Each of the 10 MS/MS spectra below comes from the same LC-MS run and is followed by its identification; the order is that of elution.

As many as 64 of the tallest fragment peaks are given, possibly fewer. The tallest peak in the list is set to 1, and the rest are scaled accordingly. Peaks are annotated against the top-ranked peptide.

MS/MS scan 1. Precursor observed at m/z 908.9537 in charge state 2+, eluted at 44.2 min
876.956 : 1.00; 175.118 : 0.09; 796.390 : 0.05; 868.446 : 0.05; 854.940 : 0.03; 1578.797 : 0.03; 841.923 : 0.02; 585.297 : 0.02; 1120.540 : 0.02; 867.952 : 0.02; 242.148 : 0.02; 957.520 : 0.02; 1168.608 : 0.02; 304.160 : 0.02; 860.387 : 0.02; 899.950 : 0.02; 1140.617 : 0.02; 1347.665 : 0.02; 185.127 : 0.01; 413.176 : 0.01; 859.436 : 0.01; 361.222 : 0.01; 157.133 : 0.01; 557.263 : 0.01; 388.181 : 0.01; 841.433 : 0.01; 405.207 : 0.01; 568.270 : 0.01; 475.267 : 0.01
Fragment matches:
y1	175.118
y2	304.160
y3	405.207
y7	860.387
b2	185.127
b3	242.148
b10	957.520
b12	1168.608
y3-NH3	388.181
y5-CH4SO	585.297
y7-CH4SO	796.390
b16-CH4SO	1578.797
a2	157.133
a12	1140.617
precursor-CH4SO++	876.956
precursor-H2O++	899.950
Sequence: LAGFGGLGQRPNPM[Oxidation]TER - 0.90
Mods: oxidation on M14; Monoisotopic mass: 1815.9050 Da; Intensity explained: 85%; Organism: Nitrospira moscoviensis; Precursor neutral mass: 1815.893 Da

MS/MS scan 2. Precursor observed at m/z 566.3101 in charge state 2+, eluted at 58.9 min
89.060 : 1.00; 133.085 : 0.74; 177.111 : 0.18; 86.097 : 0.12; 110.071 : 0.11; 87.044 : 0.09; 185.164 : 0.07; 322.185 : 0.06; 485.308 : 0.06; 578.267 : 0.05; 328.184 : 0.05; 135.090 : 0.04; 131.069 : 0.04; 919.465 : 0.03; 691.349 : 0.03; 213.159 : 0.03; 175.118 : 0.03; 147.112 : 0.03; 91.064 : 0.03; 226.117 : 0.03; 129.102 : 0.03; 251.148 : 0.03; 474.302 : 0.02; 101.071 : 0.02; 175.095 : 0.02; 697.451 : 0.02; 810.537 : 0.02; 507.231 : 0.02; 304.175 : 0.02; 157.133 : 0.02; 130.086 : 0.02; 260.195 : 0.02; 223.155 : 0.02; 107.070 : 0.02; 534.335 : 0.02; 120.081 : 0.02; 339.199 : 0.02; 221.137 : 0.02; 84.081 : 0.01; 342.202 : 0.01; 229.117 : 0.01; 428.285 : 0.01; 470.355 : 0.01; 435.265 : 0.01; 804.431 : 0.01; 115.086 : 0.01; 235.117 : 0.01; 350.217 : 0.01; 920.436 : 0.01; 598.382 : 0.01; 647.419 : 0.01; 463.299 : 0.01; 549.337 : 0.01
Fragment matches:
y1	175.118
y4	507.231
y5	578.267
y6	691.349
y7	804.431
y8	919.465
b2	213.159
b3	328.184
a2	185.164
immonium L/I	86.097
Sequence: VLDLLATAC[Carbamidomethyl]R - 0.90
Mods: carbamidomethylation on C9; Monoisotopic mass: 1130.6118 Da; Intensity explained: 13%; Organism: Nitrospira moscoviensis; Precursor neutral mass: 1130.606 Da
Another precursor seems to contribute: ALHLVLPQLK, 2+, precursor 566.36. Ions: y1 147.112, y2 260.195, b3 322.185, b4 435.265, y4 485.308, b5 534.335, b6 647.419, y7 810.537

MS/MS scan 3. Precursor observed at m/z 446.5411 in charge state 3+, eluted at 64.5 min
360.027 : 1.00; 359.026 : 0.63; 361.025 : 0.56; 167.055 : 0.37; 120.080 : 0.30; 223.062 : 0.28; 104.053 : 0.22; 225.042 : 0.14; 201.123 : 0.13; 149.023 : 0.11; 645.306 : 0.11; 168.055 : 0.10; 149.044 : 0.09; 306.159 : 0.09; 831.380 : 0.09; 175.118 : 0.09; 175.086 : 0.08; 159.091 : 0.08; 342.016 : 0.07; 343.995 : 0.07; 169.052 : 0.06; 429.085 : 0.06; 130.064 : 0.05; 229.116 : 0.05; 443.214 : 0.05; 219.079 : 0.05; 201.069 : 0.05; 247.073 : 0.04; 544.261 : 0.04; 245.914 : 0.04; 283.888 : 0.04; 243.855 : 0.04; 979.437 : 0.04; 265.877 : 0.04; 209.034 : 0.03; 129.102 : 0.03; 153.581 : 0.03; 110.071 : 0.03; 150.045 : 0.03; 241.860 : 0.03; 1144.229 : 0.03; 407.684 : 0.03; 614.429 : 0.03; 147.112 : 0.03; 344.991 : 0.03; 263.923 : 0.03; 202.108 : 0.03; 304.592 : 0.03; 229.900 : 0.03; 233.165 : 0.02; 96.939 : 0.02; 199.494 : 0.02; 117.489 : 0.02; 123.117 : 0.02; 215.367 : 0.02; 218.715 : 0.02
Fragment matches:
y1	175.118
y2	306.159
y2++	153.581
y3	443.214
y4	544.261
y5	645.306
y6	831.380
b2	247.073
y6-NH3++	407.684
a2	219.079
immonium M	104.053
immonium H	110.071
immonium F	120.080
immonium W	159.091
Sequence: MDIFWTTHMR - 0.99
Mods: none; Monoisotopic mass: 1336.6056 Da; Intensity explained: 21%; Organism: Nitrospira moscoviensis; Precursor neutral mass: 1336.601 Da

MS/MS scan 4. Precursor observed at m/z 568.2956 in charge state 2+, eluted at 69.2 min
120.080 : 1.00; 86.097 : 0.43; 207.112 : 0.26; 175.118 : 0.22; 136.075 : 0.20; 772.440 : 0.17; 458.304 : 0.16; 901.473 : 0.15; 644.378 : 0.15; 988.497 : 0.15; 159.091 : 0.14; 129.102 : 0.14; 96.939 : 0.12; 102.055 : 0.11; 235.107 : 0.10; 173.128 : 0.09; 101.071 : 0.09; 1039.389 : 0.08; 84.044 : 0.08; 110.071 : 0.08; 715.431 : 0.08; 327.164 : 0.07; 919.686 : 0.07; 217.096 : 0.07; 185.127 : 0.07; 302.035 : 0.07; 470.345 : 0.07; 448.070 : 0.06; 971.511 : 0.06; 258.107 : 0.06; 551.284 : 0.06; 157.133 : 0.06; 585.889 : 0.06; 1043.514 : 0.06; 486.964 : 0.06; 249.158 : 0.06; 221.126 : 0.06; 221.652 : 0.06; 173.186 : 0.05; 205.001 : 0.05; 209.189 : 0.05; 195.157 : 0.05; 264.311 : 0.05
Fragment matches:
y1	175.118
y4	458.304
y5	644.378
y6	715.431
y7	772.440
y8	901.473
y9	988.497
b2	235.107
b2-H2O	217.096
a2	207.112
int(EGA)	258.107
immonium E-H2O	84.044
immonium L/I	86.097
immonium E	102.055
immonium F	120.080
immonium W	159.091
Sequence: FSEGAWGILR - 0.99
Mods: none; Monoisotopic mass: 1134.5822 Da; Intensity explained: 63%; Organism: Nitrospira moscoviensis; Precursor neutral mass: 1134.577 Da

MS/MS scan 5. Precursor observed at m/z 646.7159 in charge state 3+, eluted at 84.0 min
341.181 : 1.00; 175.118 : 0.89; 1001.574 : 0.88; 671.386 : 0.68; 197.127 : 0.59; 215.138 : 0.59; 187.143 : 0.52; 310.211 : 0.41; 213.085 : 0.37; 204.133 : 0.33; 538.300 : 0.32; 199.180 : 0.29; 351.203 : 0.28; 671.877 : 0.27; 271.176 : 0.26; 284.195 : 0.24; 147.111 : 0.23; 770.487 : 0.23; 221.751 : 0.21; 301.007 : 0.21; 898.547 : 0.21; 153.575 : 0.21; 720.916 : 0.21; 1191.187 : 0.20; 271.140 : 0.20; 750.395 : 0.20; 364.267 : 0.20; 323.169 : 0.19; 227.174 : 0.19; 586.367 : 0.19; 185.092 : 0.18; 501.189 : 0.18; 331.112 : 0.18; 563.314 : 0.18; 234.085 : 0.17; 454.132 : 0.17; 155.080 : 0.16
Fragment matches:
y1	147.111
y2	204.133
y3	351.203
y10	1001.574
y13++	671.386
y14++	720.916
b2	215.138
b2-H2O	197.127
b3-H2O	310.211
a2	187.143
int(AAQ)	271.140
int(IIG)	284.195
int(PDK)	341.181
int(PGIAAQ)	538.300
Sequence: ITIIGVPDKPGIAAQIFGK - 0.90
Mods: none; Monoisotopic mass: 1937.1350 Da; Intensity explained: 54%; Organism: Nitrospira moscoviensis; Precursor neutral mass: 1937.126 Da

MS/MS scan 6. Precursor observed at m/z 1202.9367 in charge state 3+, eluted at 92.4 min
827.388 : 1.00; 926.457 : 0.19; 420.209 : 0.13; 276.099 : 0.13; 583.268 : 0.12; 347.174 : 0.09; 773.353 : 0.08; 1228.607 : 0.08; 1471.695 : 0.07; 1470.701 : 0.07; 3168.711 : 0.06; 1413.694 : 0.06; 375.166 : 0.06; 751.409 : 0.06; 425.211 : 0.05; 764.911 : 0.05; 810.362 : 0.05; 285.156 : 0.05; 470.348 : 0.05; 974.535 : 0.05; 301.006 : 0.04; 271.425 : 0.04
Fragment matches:
y4	420.209
y5	583.268
y7	827.388
y8	926.457
y13	1413.694
y14	1470.701
b3	276.099
b4	375.166
b9	773.353
y7-NH3	810.362
b6-CH4SO	425.211
a4	347.174
int(QGV)	285.156
y14 isotope	1471.695
Sequence: M[Oxidation]AGVGGQGVVTGSHILSTAVINAGGESTIVPFYGSEK - 0.90
Mods: oxidation on M1; Monoisotopic mass: 3605.8036 Da; Intensity explained: 83%; Organism: Nitrospira moscoviensis; Precursor neutral mass: 3605.788 Da

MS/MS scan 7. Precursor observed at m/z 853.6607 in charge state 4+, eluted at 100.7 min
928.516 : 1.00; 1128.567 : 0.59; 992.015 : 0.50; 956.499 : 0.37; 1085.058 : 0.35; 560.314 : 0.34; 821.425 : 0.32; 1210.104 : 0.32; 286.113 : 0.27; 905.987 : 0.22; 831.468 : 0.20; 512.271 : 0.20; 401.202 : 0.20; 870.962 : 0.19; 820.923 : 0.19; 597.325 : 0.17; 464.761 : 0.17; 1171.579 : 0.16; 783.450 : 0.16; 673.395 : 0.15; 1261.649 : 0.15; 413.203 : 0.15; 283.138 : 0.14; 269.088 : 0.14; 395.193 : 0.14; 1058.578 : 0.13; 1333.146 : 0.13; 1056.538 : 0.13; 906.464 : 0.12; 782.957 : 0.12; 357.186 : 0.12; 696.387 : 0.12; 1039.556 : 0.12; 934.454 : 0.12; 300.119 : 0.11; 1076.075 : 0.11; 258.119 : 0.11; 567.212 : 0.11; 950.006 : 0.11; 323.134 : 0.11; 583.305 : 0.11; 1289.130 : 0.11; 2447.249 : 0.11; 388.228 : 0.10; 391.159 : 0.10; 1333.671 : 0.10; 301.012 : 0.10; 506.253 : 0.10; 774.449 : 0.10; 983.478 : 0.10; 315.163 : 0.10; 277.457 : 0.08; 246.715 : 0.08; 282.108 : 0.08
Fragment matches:
y15++	820.923
y17++	905.987
y18++	956.499
y19++	992.015
y20++	1085.058
y21++	1128.567
y22++	1210.104
y24++	1289.130
b3	286.113
y10-NH3	1056.538
b3-NH3	269.088
a3	258.119
int(NVT)	315.163
int(TELG)	401.202
y15++ isotope	821.425
Sequence: GNNVTDFSGTYSWATAVSHTELGRLEAGPFAR - 0.90
Mods: none; Monoisotopic mass: 3410.6280 Da; Intensity explained: 39%; Organism: Nitrospira moscoviensis; Precursor neutral mass: 3410.614 Da

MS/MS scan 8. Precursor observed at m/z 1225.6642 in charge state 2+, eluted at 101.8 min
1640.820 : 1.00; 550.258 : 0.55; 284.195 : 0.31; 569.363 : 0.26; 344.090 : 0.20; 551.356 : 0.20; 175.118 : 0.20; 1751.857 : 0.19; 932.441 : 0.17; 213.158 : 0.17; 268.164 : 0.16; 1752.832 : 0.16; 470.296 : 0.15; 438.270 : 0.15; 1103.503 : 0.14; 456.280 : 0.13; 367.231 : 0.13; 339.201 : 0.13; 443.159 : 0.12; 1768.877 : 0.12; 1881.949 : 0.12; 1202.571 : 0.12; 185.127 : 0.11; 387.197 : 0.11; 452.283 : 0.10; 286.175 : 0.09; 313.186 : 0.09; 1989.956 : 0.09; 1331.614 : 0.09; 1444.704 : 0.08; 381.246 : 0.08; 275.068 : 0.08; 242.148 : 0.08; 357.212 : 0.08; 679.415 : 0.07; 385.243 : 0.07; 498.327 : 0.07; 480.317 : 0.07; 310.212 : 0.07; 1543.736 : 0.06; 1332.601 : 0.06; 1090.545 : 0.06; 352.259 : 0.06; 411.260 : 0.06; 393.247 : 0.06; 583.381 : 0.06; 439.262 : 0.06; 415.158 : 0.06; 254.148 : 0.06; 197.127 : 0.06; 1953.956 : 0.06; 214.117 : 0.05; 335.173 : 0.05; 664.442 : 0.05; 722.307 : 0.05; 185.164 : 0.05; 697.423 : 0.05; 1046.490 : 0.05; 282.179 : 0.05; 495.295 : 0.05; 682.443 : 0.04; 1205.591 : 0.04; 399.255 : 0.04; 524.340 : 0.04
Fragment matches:
y1	175.118
y3	387.197
y4	550.258
y6	722.307
y8	932.441
y9	1046.490
y10	1103.503
y11	1202.571
y12	1331.614
y13	1444.704
y15	1640.820
y16	1768.877
y17	1881.949
b2	213.158
b3	284.195
b5	498.327
b6	569.363
b7	682.443
y16-NH3	1751.857
b5-H2O	480.317
b6-H2O	551.356
b7-H2O	664.442
a2	185.164
int(LA)	185.127
int(PV)	197.127
int(LQ)	242.148
int(PLG)	268.164
int(ALT)	286.175
int(PVI)	310.212
int(ALQ)	313.186
int(LQP)	339.201
int(ALTA)	357.212
int(LALT)	399.255
int(LQPV)	438.270
Sequence: VLALTALQPVIEVGNPLGDYPDR - 0.95
Mods: none; Monoisotopic mass: 2449.3217 Da; Intensity explained: 69%; Precursor neutral mass: 2449.314 Da

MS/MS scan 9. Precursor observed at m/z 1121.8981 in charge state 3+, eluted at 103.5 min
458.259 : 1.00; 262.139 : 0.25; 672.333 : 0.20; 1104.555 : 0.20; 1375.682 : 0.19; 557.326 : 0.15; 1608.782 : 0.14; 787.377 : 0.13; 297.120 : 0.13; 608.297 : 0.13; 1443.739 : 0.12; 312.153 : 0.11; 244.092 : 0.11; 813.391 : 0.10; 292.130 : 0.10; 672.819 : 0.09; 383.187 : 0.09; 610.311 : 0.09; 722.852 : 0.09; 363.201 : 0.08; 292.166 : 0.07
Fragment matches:
y2	262.139
y4	458.259
y5	557.326
y7	787.377
y10	1104.555
y15	1608.782
b11++	608.297
b12++	672.333
b3-NH3	297.120
b15-NH3++	813.391
int(DQ)	244.092
int(QY)	292.130
int(YK)	292.166
int(DVP)	312.153
Sequence: QGQYKPMPVADQVLSIYAGVNGFLDDVPVDK - 0.90
Mods: none; Monoisotopic mass: 3362.6857 Da; Intensity explained: 79%; Organism: Nitrospira moscoviensis; Precursor neutral mass: 3362.672 Da

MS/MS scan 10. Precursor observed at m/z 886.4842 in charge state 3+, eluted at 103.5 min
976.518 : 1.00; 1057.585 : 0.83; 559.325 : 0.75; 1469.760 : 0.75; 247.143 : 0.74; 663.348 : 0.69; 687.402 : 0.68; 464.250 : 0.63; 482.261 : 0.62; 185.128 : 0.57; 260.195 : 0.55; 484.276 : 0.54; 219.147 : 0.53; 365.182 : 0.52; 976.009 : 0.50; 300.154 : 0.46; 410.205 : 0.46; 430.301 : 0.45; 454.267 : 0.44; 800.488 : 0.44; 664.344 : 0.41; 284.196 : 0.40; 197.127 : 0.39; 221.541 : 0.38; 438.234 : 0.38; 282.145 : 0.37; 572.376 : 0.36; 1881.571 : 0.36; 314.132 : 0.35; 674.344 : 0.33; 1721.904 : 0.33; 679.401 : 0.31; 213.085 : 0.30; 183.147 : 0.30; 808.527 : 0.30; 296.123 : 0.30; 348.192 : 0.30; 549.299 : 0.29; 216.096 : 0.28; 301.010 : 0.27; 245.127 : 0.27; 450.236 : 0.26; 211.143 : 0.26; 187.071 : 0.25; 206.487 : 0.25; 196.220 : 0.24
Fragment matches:
y2	260.195
y4	430.301
y6	572.376
y7	687.402
y8	800.488
y10	1057.585
y19++	976.009
b2	247.143
b3	410.205
a2	219.147
int(PPS)	282.145
int(GLL)	284.196
int(PDT-H2O)	296.123
int(LDA)	300.154
int(PDT)	314.132
int(YLA)	348.192
int(PPSTV)	482.261
y19++ isotope	976.518
Sequence: VFYLALPPSTVPDTVEQLDAAGLLK - 0.90
Mods: none; Monoisotopic mass: 2656.4364 Da; Intensity explained: 46%; Organism: Nitrospira moscoviensis; Precursor neutral mass: 2656.431 Da

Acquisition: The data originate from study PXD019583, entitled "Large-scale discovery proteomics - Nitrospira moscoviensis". Species: Nitrospira moscoviensis. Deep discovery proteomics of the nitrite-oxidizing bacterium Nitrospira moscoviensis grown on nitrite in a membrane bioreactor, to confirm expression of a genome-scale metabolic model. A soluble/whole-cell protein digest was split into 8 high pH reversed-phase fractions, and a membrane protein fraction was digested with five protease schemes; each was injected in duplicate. Proteins were subjected to digestion with trypsin. The mass spectrometer was Q Exactive.